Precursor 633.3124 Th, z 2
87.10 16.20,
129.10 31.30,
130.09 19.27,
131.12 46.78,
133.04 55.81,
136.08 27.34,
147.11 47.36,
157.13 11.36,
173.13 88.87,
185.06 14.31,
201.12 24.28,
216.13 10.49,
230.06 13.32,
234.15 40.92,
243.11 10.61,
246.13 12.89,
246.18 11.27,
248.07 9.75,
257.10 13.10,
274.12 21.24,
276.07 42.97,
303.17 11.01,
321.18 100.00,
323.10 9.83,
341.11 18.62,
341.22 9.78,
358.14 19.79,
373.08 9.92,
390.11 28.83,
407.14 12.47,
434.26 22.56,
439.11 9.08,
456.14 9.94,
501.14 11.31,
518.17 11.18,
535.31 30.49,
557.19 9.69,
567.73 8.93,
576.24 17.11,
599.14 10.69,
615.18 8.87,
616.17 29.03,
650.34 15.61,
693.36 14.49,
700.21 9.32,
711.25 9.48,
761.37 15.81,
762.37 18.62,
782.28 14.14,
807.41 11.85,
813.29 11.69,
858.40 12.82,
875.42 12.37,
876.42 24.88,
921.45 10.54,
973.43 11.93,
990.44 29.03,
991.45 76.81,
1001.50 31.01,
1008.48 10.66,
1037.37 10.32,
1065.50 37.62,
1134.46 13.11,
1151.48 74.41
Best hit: SLGSNNSM[Oxidation]NVVK, 99%
Error: +1.7 ppm
Intensity explained: 29%
Stretches of unproven order: S1-L2, S7-V10
What each peak is: 147.11 is y1; 246.18 is y2; 693.36 is y6; 807.41 is y7; 921.45 is y8; 1008.48 is y9; 1065.50 is y10; 201.12 is b2; 129.10 is y1-H2O; 130.09 is y1-NH3; 991.45 is y9-NH3; 1001.50 is y10-CH4SO; 173.13 is a2

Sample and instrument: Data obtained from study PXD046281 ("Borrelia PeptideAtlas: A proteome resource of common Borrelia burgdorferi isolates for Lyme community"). Sample origin: Borreliella burgdorferi.